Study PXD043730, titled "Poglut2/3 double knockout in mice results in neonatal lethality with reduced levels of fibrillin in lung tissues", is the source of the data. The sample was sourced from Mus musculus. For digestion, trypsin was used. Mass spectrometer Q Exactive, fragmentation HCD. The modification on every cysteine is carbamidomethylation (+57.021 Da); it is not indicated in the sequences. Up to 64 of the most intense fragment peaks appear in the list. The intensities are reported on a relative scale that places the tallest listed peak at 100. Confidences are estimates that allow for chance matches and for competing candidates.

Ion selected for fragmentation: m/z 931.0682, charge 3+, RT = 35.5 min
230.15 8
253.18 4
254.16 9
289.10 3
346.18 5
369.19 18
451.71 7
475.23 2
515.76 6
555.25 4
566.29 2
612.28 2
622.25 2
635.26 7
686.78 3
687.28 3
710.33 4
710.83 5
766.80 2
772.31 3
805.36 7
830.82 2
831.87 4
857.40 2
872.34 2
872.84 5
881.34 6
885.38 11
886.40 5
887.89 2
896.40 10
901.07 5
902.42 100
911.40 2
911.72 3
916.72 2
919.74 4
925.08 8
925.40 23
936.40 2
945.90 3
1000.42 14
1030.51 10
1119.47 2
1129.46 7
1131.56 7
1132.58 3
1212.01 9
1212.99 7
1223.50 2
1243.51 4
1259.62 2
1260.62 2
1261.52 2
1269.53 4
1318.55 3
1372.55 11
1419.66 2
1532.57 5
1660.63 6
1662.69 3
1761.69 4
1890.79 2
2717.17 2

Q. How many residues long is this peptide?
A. 24 residues long.

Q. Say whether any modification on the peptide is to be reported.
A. Modifications to report: none.

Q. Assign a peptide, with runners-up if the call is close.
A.
  RPDGEGCIDENECQTKPGICENGR | 99%

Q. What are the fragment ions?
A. 230.15 int(TK), 254.16 b2, 289.10 int(CQ), 346.18 y3, 369.19 b3, 451.71 y8++, 475.23 y4, 515.76 y9++, 555.25 b5, 566.29 y10++, 612.28 b6, 622.25 b11++, 635.26 y5, 686.78 b12++, 687.28 b12++ isotope, 710.33 y12++, 710.83 y12++ isotope, 766.80 b13++, 772.31 b7, 805.36 y7, 830.82 b14++, 831.87 y14++, 857.40 a8, 872.34 b15-H2O++, 872.84 b15-NH3++, 881.34 b15++, 885.38 b8, 887.89 y15-NH3++, 896.40 y15++, 902.42 y8, 925.08 p-H2O+++, 925.40 p-NH3+++, 936.40 b16-H2O++, 1000.42 b9, 1030.51 y9, 1129.46 b10, 1131.56 y10, 1212.01 y21++, 1223.50 b21++, 1243.51 b11, 1259.62 y11, 1260.62 y11 isotope, 1269.53 y22++, 1372.55 b12, 1419.66 y12, 1532.57 b13, 1660.63 b14, 1761.69 b15